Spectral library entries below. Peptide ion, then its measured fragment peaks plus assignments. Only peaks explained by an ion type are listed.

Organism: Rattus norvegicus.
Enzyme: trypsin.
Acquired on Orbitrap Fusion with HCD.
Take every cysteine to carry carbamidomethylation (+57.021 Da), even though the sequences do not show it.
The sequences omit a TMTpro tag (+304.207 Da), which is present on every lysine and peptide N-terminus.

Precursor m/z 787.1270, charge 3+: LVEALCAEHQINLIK
201.087 0.024 internal EA
228.134 0.061 internal IN
232.075 0.036 internal CA
239.114 0.020 internal EH-CO
249.098 0.164 internal EH-H2O
266.124 0.219 internal HQ
267.108 0.081 internal EH
300.155 0.021 internal VEA
305.214 0.215 whole tag
338.145 0.033 internal AEH
341.218 0.059 internal INL
356.192 0.044 internal QIN
361.117 0.071 internal CAE
377.157 0.040 internal EHQ-H2O
379.208 0.032 internal HQI
390.303 0.163 a1
395.167 0.043 internal EHQ
418.298 0.463 b1
451.319 1.000 y1
466.203 0.035 internal AEHQ
489.371 0.033 a2
493.251 0.036 internal HQIN
498.176 0.030 internal CAEH
517.367 0.276 b2
564.404 0.428 y2
618.414 0.028 a3
646.409 0.416 b3
655.348 0.023 b9-H2O^2+
664.353 0.183 b9^2+
677.487 0.189 y3
689.451 0.045 a4
717.446 0.629 b4
719.380 0.036 b10-H2O^2+
728.382 0.191 b10^2+
728.884 0.239 b10^2+ isotope
774.502 0.052 y4-NH3
784.925 0.039 b11^2+
785.425 0.063 b11^2+ isotope
791.530 0.284 y4
802.535 0.028 a5
830.530 0.396 b5
833.435 0.021 b12-NH3^2+
841.946 0.063 b12^2+
842.447 0.083 b12^2+ isotope
904.614 0.151 y5
962.565 0.041 a6
990.560 0.170 b6
1015.649 0.046 y6-NH3
1032.673 0.042 y6
1061.597 0.137 b7
1162.646 0.034 a8
1163.647 0.038 a8 isotope
1190.640 0.328 b8
Confidence: 0.99